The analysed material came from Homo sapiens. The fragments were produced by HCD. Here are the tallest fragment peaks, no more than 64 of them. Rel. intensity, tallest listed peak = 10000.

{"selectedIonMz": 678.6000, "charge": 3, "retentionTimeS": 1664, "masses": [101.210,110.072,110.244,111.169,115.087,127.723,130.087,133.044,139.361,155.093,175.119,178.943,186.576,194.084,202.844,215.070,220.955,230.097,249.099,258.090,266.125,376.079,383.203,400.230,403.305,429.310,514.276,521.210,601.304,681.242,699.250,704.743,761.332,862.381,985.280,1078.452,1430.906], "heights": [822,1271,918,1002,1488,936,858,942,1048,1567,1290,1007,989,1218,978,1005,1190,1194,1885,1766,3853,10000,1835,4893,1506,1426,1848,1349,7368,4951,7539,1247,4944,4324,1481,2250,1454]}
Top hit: HQEC[Carbamidomethyl]GSPC[Carbamidomethyl]TDTC[Carbamidomethyl]SNPQR
Probability: 99%
PTMs: carbamidomethylation on C4, carbamidomethylation on C8 and carbamidomethylation on C12 | Calculated monoisotopic mass: 2032.7786 Da | Mass error: -0.2 ppm | Protein match: Mucin-5B (MUC5B, Q9HC84) | Position in protein: 335-351 | Observed mass: 2032.778 Da
Fragment annotation:
110.072 → imm H
133.044 → imm C(cam)
175.119 → y1
230.097 → internal-PC[Carbamidomethyl]-CO
249.099 → b2-NH3
258.090 → internal-PC[Carbamidomethyl]
266.125 → b2
383.203 → y3-NH3
400.230 → y3
514.276 → y4
601.304 → y5
681.242 → b6-H2O
699.250 → b6
761.332 → y6
862.381 → y7
1078.452 → y9